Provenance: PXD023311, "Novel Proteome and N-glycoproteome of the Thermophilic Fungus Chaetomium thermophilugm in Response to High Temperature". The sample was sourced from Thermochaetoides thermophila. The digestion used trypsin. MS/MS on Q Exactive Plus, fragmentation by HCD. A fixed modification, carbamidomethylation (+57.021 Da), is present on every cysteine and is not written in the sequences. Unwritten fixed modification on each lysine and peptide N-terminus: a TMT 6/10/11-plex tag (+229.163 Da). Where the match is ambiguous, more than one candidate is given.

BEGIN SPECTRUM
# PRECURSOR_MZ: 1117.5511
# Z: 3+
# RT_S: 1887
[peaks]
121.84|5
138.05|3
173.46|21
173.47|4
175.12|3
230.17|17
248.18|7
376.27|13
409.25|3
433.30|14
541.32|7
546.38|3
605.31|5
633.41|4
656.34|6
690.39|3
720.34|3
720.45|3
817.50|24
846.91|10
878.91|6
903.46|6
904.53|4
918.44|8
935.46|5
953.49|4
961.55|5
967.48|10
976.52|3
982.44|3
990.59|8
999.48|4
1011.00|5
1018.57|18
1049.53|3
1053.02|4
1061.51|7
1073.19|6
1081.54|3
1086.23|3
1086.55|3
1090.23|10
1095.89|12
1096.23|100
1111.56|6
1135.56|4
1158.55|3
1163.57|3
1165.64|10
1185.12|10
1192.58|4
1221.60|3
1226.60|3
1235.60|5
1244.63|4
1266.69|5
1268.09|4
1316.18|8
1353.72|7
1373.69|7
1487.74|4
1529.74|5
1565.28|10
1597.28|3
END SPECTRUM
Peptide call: M(+15.99)LDDFDRYAQQQLQSTFGGSPSSLGK
Confidence: probable
Formula: C140[13C]8H230N36[15N]2O48S
Calculated monoisotopic mass: 3349.6655 Da
Share of listed intensity explained: 62%
Bond coverage: 18 of 25
Protein: Putative heat shock protein (CTHT_0042100, G0SAF6)
Protein positions: 31-56
Protein's organism: Chaetomium thermophilum
Precursor neutral mass: 3349.631 Da
Fragment matches:
376.27  y1
433.30  y2
546.38  y3
633.41  y4
720.45  y5
817.50  y6
409.25  y6 2+
904.53  y7
961.55  y8
1018.57  y9
1165.64  y10
1266.69  y11
1353.72  y12
1185.12  y20 2+
1316.18  y22 2+
1373.69  y23 2+
1487.74  y25 2+
605.31  b3
720.34  b4
982.44  b6
878.91  b12 2+
935.46  b13 2+
999.48  b14 2+
541.32  b3-CH4SO
656.34  b4-CH4SO
918.44  b6-CH4SO
1158.55  b17-NH3 2+
1096.23  precursor-CH4SO 3+
1111.56  precursor-H2O 3+
230.17  whole tag